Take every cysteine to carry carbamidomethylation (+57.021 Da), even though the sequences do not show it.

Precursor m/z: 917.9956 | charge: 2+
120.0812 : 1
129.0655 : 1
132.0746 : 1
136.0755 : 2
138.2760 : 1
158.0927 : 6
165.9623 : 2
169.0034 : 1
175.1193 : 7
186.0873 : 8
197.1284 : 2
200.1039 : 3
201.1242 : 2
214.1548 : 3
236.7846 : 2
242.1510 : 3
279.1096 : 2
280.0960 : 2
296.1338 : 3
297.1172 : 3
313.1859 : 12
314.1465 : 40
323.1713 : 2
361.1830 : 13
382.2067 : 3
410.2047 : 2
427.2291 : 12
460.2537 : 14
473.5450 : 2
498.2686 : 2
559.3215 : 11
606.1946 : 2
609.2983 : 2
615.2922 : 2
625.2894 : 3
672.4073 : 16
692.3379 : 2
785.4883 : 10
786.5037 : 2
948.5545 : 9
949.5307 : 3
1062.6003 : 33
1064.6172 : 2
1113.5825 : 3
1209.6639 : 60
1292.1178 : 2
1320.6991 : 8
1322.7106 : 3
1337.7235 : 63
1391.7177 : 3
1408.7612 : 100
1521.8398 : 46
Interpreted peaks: 120.0812 F immonium, 136.0755 Y immonium, 158.0927 a2, 175.1193 y1, 186.0873 b2, 200.1039 int. AQ, 214.1548 int. QL-28, 242.1510 int. QL, 296.1338 b3-18, 297.1172 b3-17, 313.1859 int. AQL, 314.1465 b3, 361.1830 y3, 410.2047 b4-17, 427.2291 b4, 460.2537 y4, 498.2686 b5, 559.3215 y5, 609.2983 b6-17, 672.4073 y6, 785.4883 y7, 948.5545 y8, 1062.6003 y9, 1209.6639 y10, 1320.6991 y11-17, 1337.7235 y11, 1408.7612 y12, 1521.8398 y13
What it could be:
* NAQLAQFNYILVVGER - firm, 99%
Mods: none
Formula: C83H131N23O24
Precursor error: +1.6 ppm
Share of listed intensity explained: 91%
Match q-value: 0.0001
Measured neutral mass: 1833.977 Da
Stretches of unproven order: N1-A2, G14-E15

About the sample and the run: The study's record names Spodoptera frugiperda and Trichoplusia ni. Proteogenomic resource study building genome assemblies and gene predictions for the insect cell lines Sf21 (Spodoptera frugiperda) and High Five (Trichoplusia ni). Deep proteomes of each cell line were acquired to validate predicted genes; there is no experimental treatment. Recorded for this sample: strain: High Five; material: cells; extract: tryptic peptides, high pH reversed-phase prefractionated; method: MaxQuant Andromeda peak list, HCD FTMS. Proteins were digested with trypsin. Charge deconvolution was applied to those fragments whose charge was readable.